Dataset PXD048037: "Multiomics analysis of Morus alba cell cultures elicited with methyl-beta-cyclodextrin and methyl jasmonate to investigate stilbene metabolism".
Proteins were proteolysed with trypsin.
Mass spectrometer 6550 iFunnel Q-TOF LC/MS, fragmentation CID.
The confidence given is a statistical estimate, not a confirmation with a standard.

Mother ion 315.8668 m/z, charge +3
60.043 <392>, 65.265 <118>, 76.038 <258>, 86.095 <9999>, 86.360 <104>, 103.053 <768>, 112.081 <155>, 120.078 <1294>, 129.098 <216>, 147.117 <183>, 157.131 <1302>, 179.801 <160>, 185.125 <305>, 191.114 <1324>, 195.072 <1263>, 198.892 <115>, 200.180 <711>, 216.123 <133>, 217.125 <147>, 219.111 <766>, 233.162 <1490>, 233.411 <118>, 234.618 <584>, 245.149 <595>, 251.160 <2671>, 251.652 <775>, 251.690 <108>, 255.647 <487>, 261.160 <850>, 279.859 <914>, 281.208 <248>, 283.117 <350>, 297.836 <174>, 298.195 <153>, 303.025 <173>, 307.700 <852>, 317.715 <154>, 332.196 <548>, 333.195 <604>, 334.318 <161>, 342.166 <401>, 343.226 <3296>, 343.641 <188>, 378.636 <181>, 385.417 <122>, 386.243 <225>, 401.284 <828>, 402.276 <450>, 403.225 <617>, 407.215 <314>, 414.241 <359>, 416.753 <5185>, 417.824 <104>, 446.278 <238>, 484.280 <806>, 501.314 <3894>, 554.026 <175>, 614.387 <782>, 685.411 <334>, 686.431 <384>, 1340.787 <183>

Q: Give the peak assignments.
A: 86.095 imm. L/I, 416.753 y7++, 501.314 y4+, 343.226 y6++, 251.160 y4++, 233.162 a2+, 120.078 imm. F, 307.700 y5++, 261.160 b2+, 484.280 y4-NH3+, 614.387 y5+, 219.111 int(FA), 332.196 b3+, 386.243 b7++

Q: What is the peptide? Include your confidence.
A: LFAIPTKR 0.98

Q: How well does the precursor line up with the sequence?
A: theoretical_mz=315.8675; error=-2.3 ppm.

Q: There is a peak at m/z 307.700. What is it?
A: The peak at m/z 307.700 is y5++: the last 5 residues (IPTKR), charge 2+.

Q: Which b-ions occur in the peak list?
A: b2, b3 and b7.

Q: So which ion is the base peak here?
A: You are looking at imm. L/I at m/z 86.095, which corresponds to the immonium ion of leucine or isoleucine.